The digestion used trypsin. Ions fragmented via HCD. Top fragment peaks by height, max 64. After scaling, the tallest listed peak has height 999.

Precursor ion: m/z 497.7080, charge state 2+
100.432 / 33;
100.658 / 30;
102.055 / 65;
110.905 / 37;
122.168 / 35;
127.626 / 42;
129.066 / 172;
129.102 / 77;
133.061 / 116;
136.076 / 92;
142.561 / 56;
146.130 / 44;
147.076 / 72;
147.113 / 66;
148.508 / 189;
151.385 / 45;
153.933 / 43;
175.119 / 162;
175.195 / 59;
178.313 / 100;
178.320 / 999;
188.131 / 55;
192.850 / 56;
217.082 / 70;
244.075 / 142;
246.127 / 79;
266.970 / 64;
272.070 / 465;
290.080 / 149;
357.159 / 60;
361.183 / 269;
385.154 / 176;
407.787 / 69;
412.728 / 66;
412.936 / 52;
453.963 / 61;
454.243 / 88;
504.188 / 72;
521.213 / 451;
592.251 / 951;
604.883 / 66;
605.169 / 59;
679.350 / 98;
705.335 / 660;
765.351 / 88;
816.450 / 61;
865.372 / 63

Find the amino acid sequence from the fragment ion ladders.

With a charge of 2+, the precursor at m/z 497.7080 amounts to 993.401 Da as a neutral molecule.

The y series is read from the C-terminus and starts from water plus a proton (19.018):
y1 175.119: +156.101 = R
y? 361.183: +186.064 = a gap (could be W, or A + D, or E + G, in either order)
y? 521.213: +160.030 = C(+57.02)
y? 592.251: +71.038 = A
y? 705.335: +113.084 = L/I
y? 865.372: +160.037 = C(+57.02)
Taking the last y ion from MH+ leaves 129.04 = E

Partial sequence: EC(+57.02)LAC(+57.02){186.064}R. L is written for L/I.

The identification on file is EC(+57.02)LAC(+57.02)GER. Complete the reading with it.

186.064 = GE (calculated 186.064)
Peptide mass: 993.401 Da (calculated).

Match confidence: 99%
Assigned peaks:
592.251 y5
705.335 y6
272.070 b2-H2O
521.213 y4
361.183 y3
385.154 b3-H2O
175.119 y1
290.080 b2
504.188 y4-NH3
102.055 a1
865.372 y7